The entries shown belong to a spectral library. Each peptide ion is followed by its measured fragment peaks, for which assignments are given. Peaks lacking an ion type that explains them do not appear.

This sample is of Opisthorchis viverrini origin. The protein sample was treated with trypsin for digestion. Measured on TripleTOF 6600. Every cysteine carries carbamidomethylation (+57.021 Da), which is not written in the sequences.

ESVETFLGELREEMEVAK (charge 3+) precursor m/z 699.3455
120.082   29% "F immonium"
199.077   40% "b2-H2O"
201.128   17% "y2-NH3"
217.076   29% "b2"
218.152   23% "y2"
298.134   17% "b3-H2O"
317.214   12% "y3"
427.176   28% "b4-H2O"
445.205   21% "b4"
528.228   29% "b5-H2O"
645.811   78% "y11++"
675.315   18% "b6-H2O"
702.374   52% "y12++"
760.383   25% "b13++"
775.896   91% "y13++"
776.410   52% "y13++ 13C"
826.412   51% "y14++"
826.928   86% "y14++ 13C"
881.934   34% "y15-H2O++"
890.941   100% "y15++"
940.474   29% "y16++"
940.963   31% "y16++ 13C"
974.466   12% "b9-H2O"
1290.667   66% "y11"
1633.830   23% "y14-H2O"
ID confidence: almost certain, 99%

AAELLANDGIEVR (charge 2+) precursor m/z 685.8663
143.086   30% "b2"
272.129   60% "b3"
499.283   20% "y4-NH3"
573.339   20% "y5"
802.419   100% "y7"
873.440   60% "y8"
986.533   90% "y9"
1099.590   50% "y10"
ID confidence: almost certain, 99%